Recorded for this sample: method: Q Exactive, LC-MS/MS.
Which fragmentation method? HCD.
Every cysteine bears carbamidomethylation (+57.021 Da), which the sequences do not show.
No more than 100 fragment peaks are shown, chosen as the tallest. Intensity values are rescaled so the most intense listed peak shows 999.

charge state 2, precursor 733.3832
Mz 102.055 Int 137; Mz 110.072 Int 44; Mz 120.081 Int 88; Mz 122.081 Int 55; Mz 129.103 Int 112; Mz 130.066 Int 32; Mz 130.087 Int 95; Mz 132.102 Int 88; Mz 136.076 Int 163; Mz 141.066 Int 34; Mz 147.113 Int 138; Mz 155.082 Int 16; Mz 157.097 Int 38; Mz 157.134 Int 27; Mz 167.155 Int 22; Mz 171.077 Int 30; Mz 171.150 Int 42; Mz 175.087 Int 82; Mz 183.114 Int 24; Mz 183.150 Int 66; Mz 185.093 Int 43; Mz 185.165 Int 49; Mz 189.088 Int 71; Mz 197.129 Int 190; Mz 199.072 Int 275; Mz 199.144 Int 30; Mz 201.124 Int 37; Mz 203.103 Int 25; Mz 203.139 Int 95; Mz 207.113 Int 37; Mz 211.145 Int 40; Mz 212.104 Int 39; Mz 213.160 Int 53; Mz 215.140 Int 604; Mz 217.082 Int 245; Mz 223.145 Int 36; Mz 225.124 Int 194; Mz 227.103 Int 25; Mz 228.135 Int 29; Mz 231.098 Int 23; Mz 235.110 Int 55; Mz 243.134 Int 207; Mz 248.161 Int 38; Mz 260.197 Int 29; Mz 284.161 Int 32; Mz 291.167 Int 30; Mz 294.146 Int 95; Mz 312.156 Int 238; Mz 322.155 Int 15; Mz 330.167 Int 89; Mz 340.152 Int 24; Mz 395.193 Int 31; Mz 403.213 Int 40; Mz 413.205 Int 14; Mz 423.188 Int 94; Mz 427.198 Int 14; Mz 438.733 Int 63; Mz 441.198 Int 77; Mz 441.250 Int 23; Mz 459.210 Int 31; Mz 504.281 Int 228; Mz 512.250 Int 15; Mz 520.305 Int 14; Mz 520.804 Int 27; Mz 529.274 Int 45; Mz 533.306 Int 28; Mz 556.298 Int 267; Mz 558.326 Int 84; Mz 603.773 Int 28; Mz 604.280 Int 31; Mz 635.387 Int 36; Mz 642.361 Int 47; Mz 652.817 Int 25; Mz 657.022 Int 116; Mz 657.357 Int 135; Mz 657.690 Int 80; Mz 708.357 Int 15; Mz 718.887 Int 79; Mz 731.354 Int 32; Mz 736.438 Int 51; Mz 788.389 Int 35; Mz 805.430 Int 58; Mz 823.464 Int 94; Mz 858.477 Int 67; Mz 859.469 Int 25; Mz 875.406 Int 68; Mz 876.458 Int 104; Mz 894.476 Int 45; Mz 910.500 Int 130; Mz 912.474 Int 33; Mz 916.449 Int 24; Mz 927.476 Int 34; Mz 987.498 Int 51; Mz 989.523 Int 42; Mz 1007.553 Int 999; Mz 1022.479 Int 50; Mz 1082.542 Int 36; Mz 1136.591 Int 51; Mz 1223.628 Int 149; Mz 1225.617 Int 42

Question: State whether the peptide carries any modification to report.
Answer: None.

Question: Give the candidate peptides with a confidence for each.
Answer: ELSEPSSTRIYAI [0.99]

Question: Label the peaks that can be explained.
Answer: 132.102 -> y1, 203.139 -> y2, 635.387 -> y5, 736.438 -> y6, 823.464 -> y7, 910.500 -> y8, 1007.553 -> y9, 504.281 -> y9++, 1136.591 -> y10, 1223.628 -> y11, 243.134 -> b2, 330.167 -> b3, 459.210 -> b4, 225.124 -> b2-H2O, 312.156 -> b3-H2O, 441.198 -> b4-H2O, 1082.542 -> b10-H2O, 102.055 -> a1, 215.140 -> a2, 157.097 -> int PS-CO, 171.077 -> int ST-H2O, 183.114 -> int LS-H2O, 185.093 -> int PS, 189.088 -> int ST, 199.072 -> int SE-H2O, 201.124 -> int LS, 207.113 -> int YA-CO, 217.082 -> int SE, 227.103 -> int EP, 235.110 -> int YA, 529.274 -> int PSSTR, 642.361 -> int PSSTRI, 136.076 -> imm(Y)

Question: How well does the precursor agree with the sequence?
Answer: Using the theoretical m/z of 733.3803, one obtains an error of +4.0 ppm.

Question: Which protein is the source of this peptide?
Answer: Carbamoyl-phosphate synthase [ammonia], mitochondrial (CPS1, P31327), residues 842 to 854.

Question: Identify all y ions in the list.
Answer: y1, y2, y5, y6, y7, y8, y9, y10 and y11.

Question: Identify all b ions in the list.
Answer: b2, b3 and b4.